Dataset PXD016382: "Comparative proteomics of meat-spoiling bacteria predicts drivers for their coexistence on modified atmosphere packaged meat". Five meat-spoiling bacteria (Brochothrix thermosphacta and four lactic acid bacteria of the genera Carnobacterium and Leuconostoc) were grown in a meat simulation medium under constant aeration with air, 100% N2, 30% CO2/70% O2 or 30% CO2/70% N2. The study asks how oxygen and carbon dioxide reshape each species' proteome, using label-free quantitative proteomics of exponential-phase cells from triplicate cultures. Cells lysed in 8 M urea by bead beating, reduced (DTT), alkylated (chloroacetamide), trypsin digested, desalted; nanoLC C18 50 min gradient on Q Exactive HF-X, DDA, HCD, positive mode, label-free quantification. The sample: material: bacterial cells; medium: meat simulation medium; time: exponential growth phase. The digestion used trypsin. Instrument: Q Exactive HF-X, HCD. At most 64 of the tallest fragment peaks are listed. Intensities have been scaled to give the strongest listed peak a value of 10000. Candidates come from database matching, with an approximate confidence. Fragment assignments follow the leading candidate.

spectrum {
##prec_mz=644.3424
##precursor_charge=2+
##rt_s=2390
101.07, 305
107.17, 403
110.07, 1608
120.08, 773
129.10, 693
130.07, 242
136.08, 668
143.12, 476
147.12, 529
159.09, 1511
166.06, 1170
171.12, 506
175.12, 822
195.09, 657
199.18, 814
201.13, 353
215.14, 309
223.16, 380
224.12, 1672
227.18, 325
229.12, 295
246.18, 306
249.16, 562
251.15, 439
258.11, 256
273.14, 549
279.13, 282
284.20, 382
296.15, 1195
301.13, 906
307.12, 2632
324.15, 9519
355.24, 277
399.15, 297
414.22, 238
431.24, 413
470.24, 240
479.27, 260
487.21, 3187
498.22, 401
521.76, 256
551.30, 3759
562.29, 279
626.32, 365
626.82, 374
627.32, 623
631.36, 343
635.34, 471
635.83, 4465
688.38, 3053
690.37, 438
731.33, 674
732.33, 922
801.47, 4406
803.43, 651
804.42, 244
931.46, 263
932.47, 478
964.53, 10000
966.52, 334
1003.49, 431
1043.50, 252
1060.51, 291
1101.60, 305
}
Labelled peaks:
101.07,imm Q
110.07,imm H
136.08,imm Y
143.12,int(IG-28)
159.09,imm W
171.12,int(IG)
175.12,y1
273.14,int(HY-28)
296.15,a2
301.13,int(HY)
324.15,b2
414.22,int(HYI)
487.21,b3
551.30,y9^2
631.36,y5
635.83,parent-17^2
688.38,y6
801.47,y7
964.53,y8
1101.60,y9
Proposed sequence: WHYIGNLQTR (99%)
Theoretical neutral mass: 1286.6520 Da | Intensity explained: 68% | Bonds covered: 6 of 9 | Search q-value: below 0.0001 | Order not shown by the fragments: N6-T9